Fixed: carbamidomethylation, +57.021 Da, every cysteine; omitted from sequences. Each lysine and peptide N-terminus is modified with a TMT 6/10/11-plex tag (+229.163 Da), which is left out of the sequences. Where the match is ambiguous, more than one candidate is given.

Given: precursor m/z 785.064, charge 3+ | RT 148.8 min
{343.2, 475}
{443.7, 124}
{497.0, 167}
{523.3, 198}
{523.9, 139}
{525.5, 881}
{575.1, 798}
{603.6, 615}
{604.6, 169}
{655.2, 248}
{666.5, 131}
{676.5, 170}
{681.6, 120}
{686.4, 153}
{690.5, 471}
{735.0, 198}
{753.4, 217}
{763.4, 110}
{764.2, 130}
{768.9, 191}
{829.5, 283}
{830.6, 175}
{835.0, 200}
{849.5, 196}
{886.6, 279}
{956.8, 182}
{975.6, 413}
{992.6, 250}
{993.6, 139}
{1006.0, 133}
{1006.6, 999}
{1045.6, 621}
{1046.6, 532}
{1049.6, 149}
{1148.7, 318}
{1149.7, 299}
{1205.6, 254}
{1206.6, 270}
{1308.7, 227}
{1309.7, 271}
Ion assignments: 343.2 (y3+), 686.4 (y6+), 849.5 (y7+), 1045.6 (y9+), 523.3 (y9++), 1205.6 (y10+), 603.6 (y10++), 681.6 (y12++), 666.5 (b4+), 829.5 (b5+), 992.6 (b6+), 497.0 (b6++), 1049.6 (b7+), 1148.7 (b8+), 575.1 (b8++), 1308.7 (b9+), 655.2 (b9++), 753.4 (b11++), 956.8 (b14++), 1006.0 (b15++), 525.5 (b7++ or a3+), 830.6 (b5+ M+1), 993.6 (b6+ M+1)
Peptide candidates:
#1 EPPLYYGVCPVYEDVPAR [99%]
Modified residues: only the fixed ones
Matched intensity: 58%
Organism: Homo sapiens
Order not fixed by the main ion series: E1-L4, P10-V11, E13-D14, P16-R18

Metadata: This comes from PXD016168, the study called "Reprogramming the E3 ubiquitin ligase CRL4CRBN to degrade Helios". The biological material was derived from Homo sapiens. Sample details: run type: fraction series; strain: Jurkat; material: cells; health: T-cell acute lymphoblastic leukemia cell line; time: 4 hours; tmt channels: vehicle (DMSO) x3, ALV1 1 µM, ALV2 1 µM; fraction: 23. The peptides result from digestion with trypsin. The spectra come from Orbitrap Fusion Lumos, and fragmentation was by CID. The fragment scans are low resolution (about ±0.5 m/z).